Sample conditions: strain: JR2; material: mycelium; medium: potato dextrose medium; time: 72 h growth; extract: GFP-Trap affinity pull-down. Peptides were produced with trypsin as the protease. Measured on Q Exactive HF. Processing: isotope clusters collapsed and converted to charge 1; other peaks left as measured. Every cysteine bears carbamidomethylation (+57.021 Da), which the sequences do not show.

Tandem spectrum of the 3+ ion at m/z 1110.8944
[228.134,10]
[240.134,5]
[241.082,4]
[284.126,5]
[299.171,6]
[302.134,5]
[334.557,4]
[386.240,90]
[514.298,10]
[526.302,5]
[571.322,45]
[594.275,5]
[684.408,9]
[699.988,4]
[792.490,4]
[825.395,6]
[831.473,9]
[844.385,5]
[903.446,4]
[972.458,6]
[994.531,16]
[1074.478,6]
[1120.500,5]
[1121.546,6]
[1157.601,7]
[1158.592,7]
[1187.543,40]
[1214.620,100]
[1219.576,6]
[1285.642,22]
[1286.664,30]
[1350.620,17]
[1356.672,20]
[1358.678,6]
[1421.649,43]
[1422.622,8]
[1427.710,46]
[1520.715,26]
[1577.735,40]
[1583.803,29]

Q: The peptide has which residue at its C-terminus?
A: Lysine, K.

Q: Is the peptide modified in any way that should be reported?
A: No, there is none to report.

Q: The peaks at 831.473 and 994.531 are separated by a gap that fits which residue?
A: Observed difference: 163.058. Matching residue: tyrosine (Y). Residue mass: 163.063.

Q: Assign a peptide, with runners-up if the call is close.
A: ATEPSTGGSNTALYAVGAVGVAAAGYYFLGGAPAAK 99%

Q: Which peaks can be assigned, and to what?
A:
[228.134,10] internal AVG
[240.134,5] internal APA
[241.082,4] ?
[284.126,5] b3-18
[299.171,6] internal AVGA
[302.134,5] b3
[334.557,4] ?
[386.240,90] y4
[514.298,10] y6
[526.302,5] ?
[571.322,45] y7
[594.275,5] ?
[684.408,9] y8
[699.988,4] ?
[792.490,4] ?
[825.395,6] ?
[831.473,9] y9
[844.385,5] ?
[903.446,4] ?
[972.458,6] ?
[994.531,16] y10
[1074.478,6] b12
[1120.500,5] ?
[1121.546,6] ?
[1157.601,7] y11
[1158.592,7] ?
[1187.543,40] b13
[1214.620,100] y12
[1219.576,6] ?
[1285.642,22] y13
[1286.664,30] ?
[1350.620,17] b14
[1356.672,20] y14
[1358.678,6] ?
[1421.649,43] b15
[1422.622,8] ?
[1427.710,46] y15
[1520.715,26] b16
[1577.735,40] b17
[1583.803,29] y17

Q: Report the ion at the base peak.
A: Ion y12 is the peak at m/z 1214.620: the last 12 residues (GYYFLGGAPAAK), charge 1+.

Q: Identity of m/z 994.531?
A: Peak at m/z 994.531, assigned y10: the last 10 residues (YFLGGAPAAK), charge 1+.